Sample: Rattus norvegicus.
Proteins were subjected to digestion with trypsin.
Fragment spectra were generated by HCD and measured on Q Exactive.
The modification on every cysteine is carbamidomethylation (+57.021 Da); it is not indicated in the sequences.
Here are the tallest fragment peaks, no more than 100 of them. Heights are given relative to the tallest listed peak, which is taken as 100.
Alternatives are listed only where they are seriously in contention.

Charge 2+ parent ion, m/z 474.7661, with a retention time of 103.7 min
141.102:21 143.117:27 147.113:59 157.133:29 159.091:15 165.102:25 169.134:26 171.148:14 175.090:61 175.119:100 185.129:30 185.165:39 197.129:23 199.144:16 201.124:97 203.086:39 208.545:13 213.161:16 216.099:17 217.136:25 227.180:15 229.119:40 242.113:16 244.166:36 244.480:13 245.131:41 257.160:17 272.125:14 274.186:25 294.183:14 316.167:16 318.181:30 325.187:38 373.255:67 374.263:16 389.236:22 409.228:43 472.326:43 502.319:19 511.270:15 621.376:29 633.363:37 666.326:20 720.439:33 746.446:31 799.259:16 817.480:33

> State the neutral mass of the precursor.
947.518 Da, from (m/z − 1.00728) × 2.

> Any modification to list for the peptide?
No modifications to list.

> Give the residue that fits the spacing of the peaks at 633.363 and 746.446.
That is a gap of 113.083, so it matches leucine or isoleucine (L/I) (residue mass 113.084).

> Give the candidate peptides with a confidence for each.
MAIMLLEK, secure, 99%

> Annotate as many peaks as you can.
y1	147.113
a2	175.090
b2	203.086
b3	316.167
y3	389.236
y4	502.319
y5	633.363
y6	746.446
y7	817.480

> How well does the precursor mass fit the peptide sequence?
Theoretical m/z 474.7665; mass error -0.8 ppm.

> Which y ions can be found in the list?
y1, y3, y4, y5, y6 and y7.